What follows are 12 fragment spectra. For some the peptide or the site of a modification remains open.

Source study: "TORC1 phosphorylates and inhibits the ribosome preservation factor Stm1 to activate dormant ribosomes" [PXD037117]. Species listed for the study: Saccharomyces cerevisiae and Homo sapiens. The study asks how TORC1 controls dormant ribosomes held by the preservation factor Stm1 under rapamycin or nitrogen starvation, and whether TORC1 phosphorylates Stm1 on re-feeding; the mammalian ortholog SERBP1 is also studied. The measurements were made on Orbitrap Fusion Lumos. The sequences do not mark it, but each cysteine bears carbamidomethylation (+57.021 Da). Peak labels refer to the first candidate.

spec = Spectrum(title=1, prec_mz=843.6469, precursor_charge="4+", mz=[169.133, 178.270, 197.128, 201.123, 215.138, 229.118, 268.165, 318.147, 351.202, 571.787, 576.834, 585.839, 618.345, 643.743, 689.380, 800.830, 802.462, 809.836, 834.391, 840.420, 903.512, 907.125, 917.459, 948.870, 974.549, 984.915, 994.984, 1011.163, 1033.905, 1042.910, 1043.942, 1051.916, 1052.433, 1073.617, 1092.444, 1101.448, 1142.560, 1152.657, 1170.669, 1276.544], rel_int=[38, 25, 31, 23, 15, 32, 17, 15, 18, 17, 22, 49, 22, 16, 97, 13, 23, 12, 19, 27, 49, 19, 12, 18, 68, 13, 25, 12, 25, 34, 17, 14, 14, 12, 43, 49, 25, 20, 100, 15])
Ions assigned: no assignments
First choice: unidentified

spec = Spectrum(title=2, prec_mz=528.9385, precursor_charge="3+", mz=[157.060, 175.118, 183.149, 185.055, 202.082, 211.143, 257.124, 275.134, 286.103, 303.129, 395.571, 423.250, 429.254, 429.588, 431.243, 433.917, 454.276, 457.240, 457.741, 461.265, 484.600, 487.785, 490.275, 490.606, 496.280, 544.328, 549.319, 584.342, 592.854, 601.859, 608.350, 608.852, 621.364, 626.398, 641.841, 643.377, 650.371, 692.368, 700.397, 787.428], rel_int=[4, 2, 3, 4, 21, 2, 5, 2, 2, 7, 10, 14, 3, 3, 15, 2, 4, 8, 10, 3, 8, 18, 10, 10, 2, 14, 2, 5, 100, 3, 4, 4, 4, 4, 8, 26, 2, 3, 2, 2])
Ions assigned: 175.118 -> y1; 183.149 -> internal PL-CO; 185.055 -> b2-NH3; 202.082 -> b2; 211.143 -> internal PL; 275.134 -> a3; 286.103 -> b3-NH3; 303.129 -> b3; 431.243 -> y8-H3PO4^2; 454.276 -> y4-H3PO4; 487.785 -> y9-H3PO4^2; 496.280 -> parent-H3PO4^3; 544.328 -> y10-H3PO4^2; 592.854 -> y11-H3PO4^2; 641.841 -> y11^2; 643.377 -> y12-H3PO4^2; 692.368 -> y12^2; 700.397 -> y13-H3PO4^2
First choice: SNTPLLGGRHPLS[Phospho]R
Probability correct: 99%
Modifications: phosphorylation on S13
Chemical formula: C64H110N23O22P

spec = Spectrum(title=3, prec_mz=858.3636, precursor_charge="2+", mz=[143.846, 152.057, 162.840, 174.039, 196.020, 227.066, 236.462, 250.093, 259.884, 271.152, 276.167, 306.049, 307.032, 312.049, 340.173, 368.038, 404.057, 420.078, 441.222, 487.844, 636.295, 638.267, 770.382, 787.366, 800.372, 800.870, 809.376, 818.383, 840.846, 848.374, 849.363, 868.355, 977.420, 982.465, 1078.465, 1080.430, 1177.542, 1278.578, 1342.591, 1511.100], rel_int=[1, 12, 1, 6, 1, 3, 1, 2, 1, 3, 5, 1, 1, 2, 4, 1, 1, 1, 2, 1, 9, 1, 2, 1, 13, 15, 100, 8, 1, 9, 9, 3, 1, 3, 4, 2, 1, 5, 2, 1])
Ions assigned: 271.152 -> b2; 276.167 -> y2; 340.173 -> b3-H3PO4; 441.222 -> b4-H3PO4; 636.295 -> y6; 638.267 -> b5; 770.382 -> b7-H3PO4; 809.376 -> parent-H3PO4^2; 848.374 -> y8; 849.363 -> parent-H2O^2; 868.355 -> b7; 977.420 -> y9; 982.465 -> b9-H3PO4; 1078.465 -> y10; 1080.430 -> b9; 1177.542 -> y11; 1278.578 -> y12; 1342.591 -> b13-H3PO4
First choice: RNS[Phospho]TVTEPDSSGETR
Probability correct: 98%
Modifications: phosphorylation on S3
Chemical formula: C63H107N22O32P

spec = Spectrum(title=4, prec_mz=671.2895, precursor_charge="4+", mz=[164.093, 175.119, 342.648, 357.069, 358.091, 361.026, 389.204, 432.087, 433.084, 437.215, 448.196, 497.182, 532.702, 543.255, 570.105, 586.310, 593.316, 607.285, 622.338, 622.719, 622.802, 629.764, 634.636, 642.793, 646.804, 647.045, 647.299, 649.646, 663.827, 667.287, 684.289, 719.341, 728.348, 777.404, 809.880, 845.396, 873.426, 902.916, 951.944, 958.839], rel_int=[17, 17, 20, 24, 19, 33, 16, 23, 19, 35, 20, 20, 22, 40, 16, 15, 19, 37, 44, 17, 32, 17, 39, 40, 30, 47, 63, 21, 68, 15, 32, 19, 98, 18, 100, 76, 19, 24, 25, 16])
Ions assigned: no assignments
First choice: none found

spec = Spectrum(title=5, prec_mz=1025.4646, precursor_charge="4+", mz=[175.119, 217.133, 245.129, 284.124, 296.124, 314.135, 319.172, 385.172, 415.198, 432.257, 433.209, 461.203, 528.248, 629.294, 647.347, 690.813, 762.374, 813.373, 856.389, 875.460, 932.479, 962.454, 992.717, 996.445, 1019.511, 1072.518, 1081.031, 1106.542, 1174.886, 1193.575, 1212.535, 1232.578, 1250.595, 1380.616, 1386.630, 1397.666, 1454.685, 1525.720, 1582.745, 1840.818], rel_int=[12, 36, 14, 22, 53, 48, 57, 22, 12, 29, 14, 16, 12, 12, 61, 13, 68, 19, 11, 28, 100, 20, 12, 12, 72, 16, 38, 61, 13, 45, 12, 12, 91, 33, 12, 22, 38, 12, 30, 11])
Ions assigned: 175.119 -> y1; 217.133 -> internal PF-CO; 245.129 -> internal PF; 284.124 -> internal PAD; 296.124 -> b3-H2O; 314.135 -> b3; 319.172 -> y3; 385.172 -> internal PADT; 432.257 -> y4; 433.209 -> a4; 461.203 -> b4; 528.248 -> internal PFPAD; 629.294 -> b6; 647.347 -> y6; 762.374 -> y7; 875.460 -> y8; 932.479 -> y9; 1019.511 -> y10; 1072.518 -> y23-NH3^2; 1081.031 -> y23^2; 1106.542 -> y11; 1193.575 -> y12; 1232.578 -> y13-H2O; 1250.595 -> y13; 1386.630 -> b13; 1397.666 -> y14; 1454.685 -> y15; 1525.720 -> y16; 1582.745 -> y17; 1840.818 -> b18-H3PO4
First choice: [Acetyl]-SSPFPADTPSSNRPSNSS[Phospho]PPPSSIGAGFGSSSGLDSQIGSR
Probability correct: 40%
Alternative assignments: [Acetyl]-SSPFPADT[Phospho]PSSNRPSNSSPPPSSIGAGFGSSSGLDSQIGSR - 20%; [Acetyl]-SSPFPADTPSSNRPS[Phospho]NSSPPPSSIGAGFGSSSGLDSQIGSR - 15%; [Acetyl]-SSPFPADTPSSNRPSNS[Phospho]SPPPSSIGAGFGSSSGLDSQIGSR - 10%
Same sequence; the site is what is uncertain.

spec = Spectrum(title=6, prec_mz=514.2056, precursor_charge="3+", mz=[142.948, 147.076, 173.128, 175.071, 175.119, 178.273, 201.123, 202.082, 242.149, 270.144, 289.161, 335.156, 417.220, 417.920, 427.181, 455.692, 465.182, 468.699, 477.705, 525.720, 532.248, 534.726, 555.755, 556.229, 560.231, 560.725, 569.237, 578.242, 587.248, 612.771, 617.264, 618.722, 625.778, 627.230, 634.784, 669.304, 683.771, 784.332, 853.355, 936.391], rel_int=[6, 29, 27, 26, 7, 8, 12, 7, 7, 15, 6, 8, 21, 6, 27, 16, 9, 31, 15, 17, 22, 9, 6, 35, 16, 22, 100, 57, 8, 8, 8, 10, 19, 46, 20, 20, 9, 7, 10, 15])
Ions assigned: 147.076 -> a2; 173.128 -> internal SI-CO; 175.071 -> b2; 175.119 -> y1; 201.123 -> internal SI; 202.082 -> internal SN; 270.144 -> b3-H2O; 289.161 -> y2; 335.156 -> y6^2; 417.220 -> y4; 427.181 -> y8-H3PO4^2; 477.705 -> y9-H3PO4^2; 532.248 -> y5; 534.726 -> y10-H3PO4^2; 578.242 -> y11-H3PO4^2; 618.722 -> y11-NH3^2; 627.230 -> y11^2; 669.304 -> y6; 784.332 -> y7; 853.355 -> y8-H3PO4
First choice: SSISNTS[Phospho]DHDGANR
Probability correct: 95%
Modifications: phosphorylation on S7
Chemical formula: C55H90N21O29P

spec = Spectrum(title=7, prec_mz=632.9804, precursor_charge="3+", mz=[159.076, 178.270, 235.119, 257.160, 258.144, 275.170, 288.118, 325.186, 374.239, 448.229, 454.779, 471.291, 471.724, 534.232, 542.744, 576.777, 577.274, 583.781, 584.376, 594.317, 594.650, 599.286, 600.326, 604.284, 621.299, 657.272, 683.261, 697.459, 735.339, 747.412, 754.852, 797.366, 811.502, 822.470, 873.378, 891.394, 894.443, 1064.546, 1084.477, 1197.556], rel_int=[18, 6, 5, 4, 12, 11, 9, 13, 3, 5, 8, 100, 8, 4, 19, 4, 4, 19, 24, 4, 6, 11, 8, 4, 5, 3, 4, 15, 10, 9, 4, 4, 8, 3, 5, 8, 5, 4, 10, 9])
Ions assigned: 159.076 -> b2; 235.119 -> internal PH; 257.160 -> y2-H2O; 258.144 -> y2-NH3; 275.170 -> y2; 288.118 -> b3; 325.186 -> internal PNL; 374.239 -> y3; 448.229 -> internal PHVN; 454.779 -> y8^2; 471.291 -> y4; 584.376 -> y5; 621.299 -> b6; 657.272 -> b12^2; 697.459 -> y6; 735.339 -> b7; 811.502 -> y7; 891.394 -> b9-H3PO4
First choice: SAEPHVNSS[Phospho]PNLIPVQK
Probability correct: 70%
Alternative assignments: SAEPHVNS[Phospho]SPNLIPVQK - 30%
Same sequence; the site is what is uncertain.

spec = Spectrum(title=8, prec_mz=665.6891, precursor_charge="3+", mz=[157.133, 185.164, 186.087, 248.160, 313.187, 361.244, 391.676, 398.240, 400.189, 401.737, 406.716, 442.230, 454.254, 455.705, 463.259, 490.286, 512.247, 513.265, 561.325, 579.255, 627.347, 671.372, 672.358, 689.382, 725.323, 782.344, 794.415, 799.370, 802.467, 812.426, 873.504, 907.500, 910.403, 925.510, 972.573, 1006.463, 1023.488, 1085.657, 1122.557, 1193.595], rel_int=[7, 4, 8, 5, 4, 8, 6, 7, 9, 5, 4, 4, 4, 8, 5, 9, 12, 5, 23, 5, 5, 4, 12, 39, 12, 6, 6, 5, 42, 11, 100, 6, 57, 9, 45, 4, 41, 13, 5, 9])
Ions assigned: 186.087 -> internal QG; 248.160 -> y2; 313.187 -> internal AIQ; 361.244 -> y3; 391.676 -> b7^2; 398.240 -> b4-H3PO4; 401.737 -> y7^2; 406.716 -> b8-H3PO4^2; 442.230 -> internal IQAE; 455.705 -> b8^2; 463.259 -> b9-H3PO4^2; 490.286 -> y4; 512.247 -> b9^2; 561.325 -> y5; 579.255 -> b5-H2O; 627.347 -> b6-H3PO4; 671.372 -> y6-H2O; 672.358 -> y6-NH3; 689.382 -> y6; 725.323 -> b6; 782.344 -> b7; 802.467 -> y7; 812.426 -> b8-H3PO4; 873.504 -> y8; 910.403 -> b8; 925.510 -> b9-H3PO4; 972.573 -> y9; 1006.463 -> b9-NH3; 1023.488 -> b9; 1085.657 -> y10; 1122.557 -> b10; 1193.595 -> b11
First choice: KTS[Phospho]VTQGQLVAIQAELTK
Probability correct: 55%
Alternative assignments: KT[Phospho]SVTQGQLVAIQAELTK - 40%; KTSVT[Phospho]QGQLVAIQAELTK - 5%
Same sequence; the site is what is uncertain.

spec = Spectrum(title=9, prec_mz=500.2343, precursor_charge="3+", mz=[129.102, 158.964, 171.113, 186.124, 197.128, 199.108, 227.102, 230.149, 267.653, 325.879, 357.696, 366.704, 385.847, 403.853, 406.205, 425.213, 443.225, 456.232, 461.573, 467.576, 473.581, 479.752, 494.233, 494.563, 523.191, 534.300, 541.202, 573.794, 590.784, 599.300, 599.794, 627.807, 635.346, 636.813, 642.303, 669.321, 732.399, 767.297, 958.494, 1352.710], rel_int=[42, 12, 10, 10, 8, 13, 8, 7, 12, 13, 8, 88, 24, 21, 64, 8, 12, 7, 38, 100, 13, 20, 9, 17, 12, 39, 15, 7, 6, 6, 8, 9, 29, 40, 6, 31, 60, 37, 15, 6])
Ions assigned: 171.113 -> internal PT-CO; 186.124 -> b2; 199.108 -> internal PT; 227.102 -> internal PE; 230.149 -> internal TK; 267.653 -> y5^2; 357.696 -> y7-H2O^2; 366.704 -> y7^2; 406.205 -> y4; 443.225 -> b5-H3PO4; 467.576 -> parent-H3PO4^3; 479.752 -> y9^2; 494.233 -> parent-H2O^3; 494.563 -> parent-NH3^3; 523.191 -> b5-H2O; 534.300 -> y5; 541.202 -> b5; 573.794 -> y11^2; 635.346 -> y6; 636.813 -> y13-H3PO4^2; 669.321 -> b7-H3PO4; 732.399 -> y7; 767.297 -> b7; 958.494 -> y9
First choice: KGS[Phospho]TSPEPTKGSSR
Probability correct: 75%
Alternative assignments: KGSTS[Phospho]PEPTKGSSR - 20%
Same sequence; the site is what is uncertain.

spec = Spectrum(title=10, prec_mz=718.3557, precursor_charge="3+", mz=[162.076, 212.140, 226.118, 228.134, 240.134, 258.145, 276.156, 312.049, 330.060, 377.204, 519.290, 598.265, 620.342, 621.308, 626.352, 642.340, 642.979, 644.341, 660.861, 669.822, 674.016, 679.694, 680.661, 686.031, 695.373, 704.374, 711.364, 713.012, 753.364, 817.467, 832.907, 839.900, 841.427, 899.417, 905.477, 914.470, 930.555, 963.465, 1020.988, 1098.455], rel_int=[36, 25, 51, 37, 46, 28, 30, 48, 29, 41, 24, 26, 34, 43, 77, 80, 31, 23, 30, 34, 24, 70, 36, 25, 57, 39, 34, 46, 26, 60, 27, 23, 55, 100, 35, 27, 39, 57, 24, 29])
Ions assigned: 228.134 -> b2; 258.145 -> y2-H2O; 276.156 -> y2; 377.204 -> y3; 519.290 -> b4; 626.352 -> y11^2; 660.861 -> y12-H3PO4^2; 680.661 -> y17^3; 704.374 -> y13-H3PO4^2; 753.364 -> y13^2; 817.467 -> y7; 899.417 -> y15^2; 914.470 -> y16-H3PO4^2; 930.555 -> y8; 963.465 -> y16^2
First choice: INKYESS[Phospho]PSHIELVVTEK
Probability correct: 95%
Modifications: phosphorylation on S7
Chemical formula: C92H150N23O34P

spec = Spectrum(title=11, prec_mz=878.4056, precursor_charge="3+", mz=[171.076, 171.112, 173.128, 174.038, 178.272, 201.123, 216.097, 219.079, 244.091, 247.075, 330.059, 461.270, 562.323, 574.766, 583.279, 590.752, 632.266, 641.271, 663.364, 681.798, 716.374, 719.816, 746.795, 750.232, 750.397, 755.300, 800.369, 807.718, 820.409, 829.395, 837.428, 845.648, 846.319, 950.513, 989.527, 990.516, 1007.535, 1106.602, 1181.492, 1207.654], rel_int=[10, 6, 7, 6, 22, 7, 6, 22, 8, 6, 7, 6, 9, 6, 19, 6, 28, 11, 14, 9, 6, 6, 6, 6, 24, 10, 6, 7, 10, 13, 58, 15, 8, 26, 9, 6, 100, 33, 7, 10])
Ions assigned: no assignments
First choice: no peptide assigned

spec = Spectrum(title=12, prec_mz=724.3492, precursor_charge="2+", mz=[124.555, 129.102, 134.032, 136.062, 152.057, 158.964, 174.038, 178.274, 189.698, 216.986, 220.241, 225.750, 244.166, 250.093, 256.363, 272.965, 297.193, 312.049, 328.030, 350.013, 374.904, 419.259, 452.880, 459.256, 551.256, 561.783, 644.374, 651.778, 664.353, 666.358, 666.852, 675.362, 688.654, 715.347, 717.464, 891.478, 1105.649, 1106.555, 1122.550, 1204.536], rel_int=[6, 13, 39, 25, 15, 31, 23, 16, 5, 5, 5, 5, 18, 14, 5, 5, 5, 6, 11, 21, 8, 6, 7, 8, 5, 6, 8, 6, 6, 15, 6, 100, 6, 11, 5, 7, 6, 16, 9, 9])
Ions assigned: no assignments
First choice: not identified